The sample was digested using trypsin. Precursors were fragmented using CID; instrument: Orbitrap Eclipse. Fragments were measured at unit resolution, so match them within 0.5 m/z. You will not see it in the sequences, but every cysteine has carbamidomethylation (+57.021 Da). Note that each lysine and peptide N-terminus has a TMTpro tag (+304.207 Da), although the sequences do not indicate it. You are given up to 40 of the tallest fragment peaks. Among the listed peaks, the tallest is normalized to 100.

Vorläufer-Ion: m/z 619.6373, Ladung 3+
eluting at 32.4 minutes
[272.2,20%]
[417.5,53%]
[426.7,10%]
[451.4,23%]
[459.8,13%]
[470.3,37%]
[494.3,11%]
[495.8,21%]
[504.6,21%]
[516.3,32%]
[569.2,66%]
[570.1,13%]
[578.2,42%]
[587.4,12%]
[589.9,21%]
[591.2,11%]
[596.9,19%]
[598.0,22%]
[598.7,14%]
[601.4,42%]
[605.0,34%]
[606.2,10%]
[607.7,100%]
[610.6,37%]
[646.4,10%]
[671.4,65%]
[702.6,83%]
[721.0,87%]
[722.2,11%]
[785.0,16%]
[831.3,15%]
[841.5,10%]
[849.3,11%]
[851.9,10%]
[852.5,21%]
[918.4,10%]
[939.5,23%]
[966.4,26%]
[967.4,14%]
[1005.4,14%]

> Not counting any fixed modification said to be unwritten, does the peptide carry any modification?
No, none.

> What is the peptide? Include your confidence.
- EMSSLSSEGEVQNR - 99%

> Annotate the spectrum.
417.5: y3, 516.3: y4, 702.6: y6, 831.3: y7, 918.4: y8, 459.8: y8++, 1005.4: y9, 852.5: b5, 939.5: b6, 578.2: b8++, 671.4: b10++, 721.0: b11++, 785.0: b12++, 272.2: y2-NH3, 494.3: y9-H2O++, 598.0: b9-H2O++

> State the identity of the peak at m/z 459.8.
The peak at m/z 459.8 comes from y8++, that is, the last 8 residues (SEGEVQNR), charge 2+.